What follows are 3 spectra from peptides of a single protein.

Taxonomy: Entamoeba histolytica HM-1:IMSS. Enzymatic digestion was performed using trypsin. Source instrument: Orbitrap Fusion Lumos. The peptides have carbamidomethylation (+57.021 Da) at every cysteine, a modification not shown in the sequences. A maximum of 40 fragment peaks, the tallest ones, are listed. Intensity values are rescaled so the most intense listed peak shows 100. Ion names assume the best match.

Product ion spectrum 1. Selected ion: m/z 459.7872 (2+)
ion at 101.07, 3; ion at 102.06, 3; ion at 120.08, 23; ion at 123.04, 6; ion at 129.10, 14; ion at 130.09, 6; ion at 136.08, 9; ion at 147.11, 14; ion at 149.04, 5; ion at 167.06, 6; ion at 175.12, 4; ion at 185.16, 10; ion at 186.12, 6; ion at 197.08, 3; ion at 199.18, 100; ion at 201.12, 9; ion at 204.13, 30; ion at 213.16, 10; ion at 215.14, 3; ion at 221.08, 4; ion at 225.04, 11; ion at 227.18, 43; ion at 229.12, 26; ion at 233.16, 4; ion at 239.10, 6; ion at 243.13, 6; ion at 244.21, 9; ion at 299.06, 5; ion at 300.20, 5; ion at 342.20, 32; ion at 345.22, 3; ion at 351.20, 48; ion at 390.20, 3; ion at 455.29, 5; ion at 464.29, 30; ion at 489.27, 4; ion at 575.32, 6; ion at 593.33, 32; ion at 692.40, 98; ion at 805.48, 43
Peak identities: 147.11: y1+, 204.13: y2+, 351.20: y3+, 464.29: y4+, 593.33: y5+, 692.40: y6+, 805.48: y7+, 227.18: b2+, 455.29: b4+, 129.10: y1-H2O+, 130.09: y1-NH3+, 186.12: y2-H2O+, 575.32: y5-H2O+, 199.18: a2+, 185.16: int. LV-CO, 201.12: int. VE-CO, 213.16: int. LV, 215.14: int. EL-CO, 229.12: int. VE, 243.13: int. EL, 342.20: int. LVE, 390.20: int. ELF, 489.27: int. VELF, 102.06: immonium E, 120.08: immonium F
Ranked matches:
  ILVELFGK (confidence 0.99)

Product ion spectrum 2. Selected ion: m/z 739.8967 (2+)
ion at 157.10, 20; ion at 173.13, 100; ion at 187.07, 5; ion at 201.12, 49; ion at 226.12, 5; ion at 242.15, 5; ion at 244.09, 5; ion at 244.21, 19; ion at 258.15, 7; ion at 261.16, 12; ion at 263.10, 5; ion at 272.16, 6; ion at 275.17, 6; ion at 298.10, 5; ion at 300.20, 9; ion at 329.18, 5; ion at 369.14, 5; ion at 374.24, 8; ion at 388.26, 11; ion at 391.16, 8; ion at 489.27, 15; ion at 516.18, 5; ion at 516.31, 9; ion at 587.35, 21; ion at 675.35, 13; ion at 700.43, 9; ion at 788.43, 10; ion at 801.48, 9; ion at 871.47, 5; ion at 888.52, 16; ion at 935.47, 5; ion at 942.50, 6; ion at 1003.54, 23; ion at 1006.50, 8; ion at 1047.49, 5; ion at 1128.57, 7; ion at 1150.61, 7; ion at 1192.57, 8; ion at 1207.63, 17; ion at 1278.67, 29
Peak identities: 275.17: y2+, 388.26: y3+, 516.31: y4+, 587.35: y5+, 700.43: y6+, 801.48: y7+, 888.52: y8+, 1003.54: y9+, 1150.61: y10+, 1207.63: y11+, 1278.67: y12+, 201.12: b2+, 272.16: b3+, 329.18: b4+, 258.15: y2-NH3+, 173.13: a2+, 242.15: int. QL, 263.10: int. FD, 391.16: int. AGFD
Ranked matches:
  TVAGFDSTIAQLQK (confidence 0.99)
Probably co-isolated: GVEGEAM[Oxidation]LWDLNK/2 at m/z 739.35, with 157.10: b2+, 261.16: y2+, 374.24: y3+, 489.27: y4+, 675.35: y5+, 788.43: y6+, 935.47: y7+, 1006.50: y8+, 1192.57: y10+

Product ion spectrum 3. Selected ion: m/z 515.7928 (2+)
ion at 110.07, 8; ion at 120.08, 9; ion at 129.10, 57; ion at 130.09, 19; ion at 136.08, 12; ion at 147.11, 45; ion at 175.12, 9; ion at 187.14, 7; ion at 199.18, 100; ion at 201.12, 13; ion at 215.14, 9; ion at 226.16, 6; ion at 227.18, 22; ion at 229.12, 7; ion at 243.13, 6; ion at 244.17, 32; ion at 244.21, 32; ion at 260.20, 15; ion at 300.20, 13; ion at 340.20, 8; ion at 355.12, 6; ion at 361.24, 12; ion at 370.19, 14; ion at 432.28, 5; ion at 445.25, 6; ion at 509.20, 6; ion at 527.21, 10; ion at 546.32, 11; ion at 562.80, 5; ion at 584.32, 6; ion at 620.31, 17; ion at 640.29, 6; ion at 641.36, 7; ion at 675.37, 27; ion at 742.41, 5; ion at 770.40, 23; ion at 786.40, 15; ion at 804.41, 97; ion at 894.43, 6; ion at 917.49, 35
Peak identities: 147.11: y1+, 260.20: y2+, 361.24: y3+, 432.28: y4+, 546.32: y5+, 675.37: y6+, 804.41: y7+, 917.49: y8+, 227.18: b2+, 129.10: y1-H2O+, 130.09: y1-NH3+, 786.40: y7-H2O+, 199.18: a2+, 187.14: int. TL-CO, 215.14: int. TL, 243.13: int. LE
Ranked matches:
  LLEENATLK (confidence 0.99)

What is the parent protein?
Diaphanous protein, homolog 1, putative (EHI_192460, C4M1G6).

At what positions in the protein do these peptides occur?
ILVELFGK (257-264), LLEENATLK (451-459), TVAGFDSTIAQLQK (1012-1025).

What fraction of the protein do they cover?
The peptides cover 31 of the 1212 residues, i.e. 3%.